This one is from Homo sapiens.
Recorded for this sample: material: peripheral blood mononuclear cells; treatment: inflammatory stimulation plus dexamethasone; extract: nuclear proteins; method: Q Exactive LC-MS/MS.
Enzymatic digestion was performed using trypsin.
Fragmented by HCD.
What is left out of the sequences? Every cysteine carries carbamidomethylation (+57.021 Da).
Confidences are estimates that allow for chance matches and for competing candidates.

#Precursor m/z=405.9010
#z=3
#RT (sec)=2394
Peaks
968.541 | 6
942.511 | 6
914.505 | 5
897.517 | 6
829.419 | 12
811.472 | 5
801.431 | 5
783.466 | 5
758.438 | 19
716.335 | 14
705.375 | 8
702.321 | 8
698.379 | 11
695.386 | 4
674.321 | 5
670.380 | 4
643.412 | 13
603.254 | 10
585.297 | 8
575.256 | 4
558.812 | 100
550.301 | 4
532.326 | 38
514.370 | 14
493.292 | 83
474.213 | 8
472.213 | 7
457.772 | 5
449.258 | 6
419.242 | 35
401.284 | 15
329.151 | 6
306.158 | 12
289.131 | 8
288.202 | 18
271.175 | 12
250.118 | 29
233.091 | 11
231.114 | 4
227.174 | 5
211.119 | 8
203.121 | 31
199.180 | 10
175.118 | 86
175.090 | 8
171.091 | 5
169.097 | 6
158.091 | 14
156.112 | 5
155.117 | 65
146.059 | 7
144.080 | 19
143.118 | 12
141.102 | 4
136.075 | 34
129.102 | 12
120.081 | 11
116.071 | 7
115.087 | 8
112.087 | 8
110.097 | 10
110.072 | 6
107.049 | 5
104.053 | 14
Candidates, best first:
1. VMARDELILR (confident)
PTMs: none
Formula: C52H94N16O15S
Share of listed intensity explained: 51%
Residues the ladder does not order: none
Ions assigned:
y1	175.118
y2	288.202
y3	401.284
y4	514.370
y5	643.412
y6	758.438
y7 2+	457.772
y8 2+	493.292
y9 2+	558.812
b2	231.114
b6	702.321
y1-NH3	158.091
y2-NH3	271.175
y7-NH3	897.517
y7-NH3 2+	449.258
y8-NH3	968.541
y9-NH3 2+	550.301
a2	203.121
internal LI-CO	199.180
internal LI	227.174
internal ARDE	472.213
internal MARD	474.213
imm M	104.053
imm R-NH3	112.087